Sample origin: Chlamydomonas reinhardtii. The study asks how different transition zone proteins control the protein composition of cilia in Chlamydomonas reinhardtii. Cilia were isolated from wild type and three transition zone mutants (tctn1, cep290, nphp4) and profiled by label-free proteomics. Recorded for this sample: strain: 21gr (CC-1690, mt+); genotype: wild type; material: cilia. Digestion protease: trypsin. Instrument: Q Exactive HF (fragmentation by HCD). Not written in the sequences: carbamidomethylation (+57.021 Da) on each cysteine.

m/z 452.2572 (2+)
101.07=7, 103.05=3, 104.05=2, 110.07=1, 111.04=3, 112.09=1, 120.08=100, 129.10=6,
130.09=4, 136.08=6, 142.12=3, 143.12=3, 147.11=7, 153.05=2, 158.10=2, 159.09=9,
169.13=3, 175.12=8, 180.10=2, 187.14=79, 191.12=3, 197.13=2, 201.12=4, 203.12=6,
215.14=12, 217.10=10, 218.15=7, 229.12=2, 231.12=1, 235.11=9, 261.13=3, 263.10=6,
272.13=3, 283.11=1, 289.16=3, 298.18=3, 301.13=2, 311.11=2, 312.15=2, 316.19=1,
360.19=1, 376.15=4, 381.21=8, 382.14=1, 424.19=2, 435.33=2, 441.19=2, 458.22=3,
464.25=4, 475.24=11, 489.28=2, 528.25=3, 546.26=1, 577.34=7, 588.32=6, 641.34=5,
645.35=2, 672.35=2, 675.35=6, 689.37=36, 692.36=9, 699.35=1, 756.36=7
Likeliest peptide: TITLWNR
Match probability: 98%
Not ruled out: none in contention
Error: +2.7 ppm
Intensity explained: 39%
Observed mass: 902.500 Da
Residues whose order the peaks leave open: T1-I2
Peak identities: 175.12: y1; 289.16: y2; 475.24: y3; 588.32: y4; 689.37: y5; 215.14: b2; 316.19: b3; 272.13: y2-17; 458.22: y3-17; 672.35: y5-17; 197.13: b2-18; 298.18: b3-18; 187.14: a2; 112.09: imm. R-17; 159.09: imm. W